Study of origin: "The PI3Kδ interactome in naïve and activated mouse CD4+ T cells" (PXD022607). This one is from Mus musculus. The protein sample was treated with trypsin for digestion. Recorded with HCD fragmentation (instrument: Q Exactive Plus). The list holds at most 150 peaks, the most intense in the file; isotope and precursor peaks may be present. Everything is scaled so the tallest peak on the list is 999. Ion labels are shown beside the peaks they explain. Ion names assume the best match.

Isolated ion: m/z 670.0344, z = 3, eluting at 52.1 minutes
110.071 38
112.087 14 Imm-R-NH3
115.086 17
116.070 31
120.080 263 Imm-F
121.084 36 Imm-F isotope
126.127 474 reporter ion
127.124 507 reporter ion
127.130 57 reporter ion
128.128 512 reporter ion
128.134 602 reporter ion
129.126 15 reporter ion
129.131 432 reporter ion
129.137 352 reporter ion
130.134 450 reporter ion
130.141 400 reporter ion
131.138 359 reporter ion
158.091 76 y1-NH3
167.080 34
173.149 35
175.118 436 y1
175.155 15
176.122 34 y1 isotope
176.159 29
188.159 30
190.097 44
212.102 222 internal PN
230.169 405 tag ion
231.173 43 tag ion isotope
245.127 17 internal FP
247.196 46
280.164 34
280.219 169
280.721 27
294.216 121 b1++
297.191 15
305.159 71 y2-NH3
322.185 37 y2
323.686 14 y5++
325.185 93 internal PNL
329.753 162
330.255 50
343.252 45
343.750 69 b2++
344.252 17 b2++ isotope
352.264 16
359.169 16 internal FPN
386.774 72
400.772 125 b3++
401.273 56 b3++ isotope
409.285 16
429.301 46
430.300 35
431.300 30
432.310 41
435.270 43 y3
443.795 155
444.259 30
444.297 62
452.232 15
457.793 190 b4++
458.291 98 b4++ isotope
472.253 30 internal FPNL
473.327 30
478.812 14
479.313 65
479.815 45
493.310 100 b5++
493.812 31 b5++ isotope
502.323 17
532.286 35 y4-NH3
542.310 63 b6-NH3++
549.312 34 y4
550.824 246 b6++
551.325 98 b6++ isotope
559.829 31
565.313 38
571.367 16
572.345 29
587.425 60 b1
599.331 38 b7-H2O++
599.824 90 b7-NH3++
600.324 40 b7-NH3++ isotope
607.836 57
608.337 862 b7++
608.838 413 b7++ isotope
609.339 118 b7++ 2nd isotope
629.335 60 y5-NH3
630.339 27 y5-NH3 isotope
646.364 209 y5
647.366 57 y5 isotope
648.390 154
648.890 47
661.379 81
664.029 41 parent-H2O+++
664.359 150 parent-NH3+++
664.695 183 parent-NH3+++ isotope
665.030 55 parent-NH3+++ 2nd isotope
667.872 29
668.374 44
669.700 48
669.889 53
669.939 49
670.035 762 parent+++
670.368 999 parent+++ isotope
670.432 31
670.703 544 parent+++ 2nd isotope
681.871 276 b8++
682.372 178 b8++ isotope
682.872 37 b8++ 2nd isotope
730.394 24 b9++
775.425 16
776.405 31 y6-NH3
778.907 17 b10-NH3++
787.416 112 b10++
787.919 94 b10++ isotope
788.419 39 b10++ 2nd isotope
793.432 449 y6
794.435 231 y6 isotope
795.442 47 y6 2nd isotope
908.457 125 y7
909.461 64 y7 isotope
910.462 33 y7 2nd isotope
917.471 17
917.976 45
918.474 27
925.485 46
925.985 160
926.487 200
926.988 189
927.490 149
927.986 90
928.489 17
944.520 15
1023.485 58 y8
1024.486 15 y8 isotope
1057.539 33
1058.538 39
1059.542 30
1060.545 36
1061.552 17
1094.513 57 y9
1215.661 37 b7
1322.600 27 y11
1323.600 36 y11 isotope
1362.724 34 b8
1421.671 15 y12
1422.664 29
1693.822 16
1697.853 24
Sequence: [TMT6plex]-K[TMT6plex]VNNADDFPNLFR
Assignment confidence: confident
Chemical formula: C85[13C]8H144N22[15N]2O25
Error: -6.5 ppm
Intensity explained: 80%
Bonds covered: 12 of 12
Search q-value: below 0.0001
Source protein: Acetyl-CoA carboxylase 1 (Acaca, Q5SWU9)
Protein's organism: Mus musculus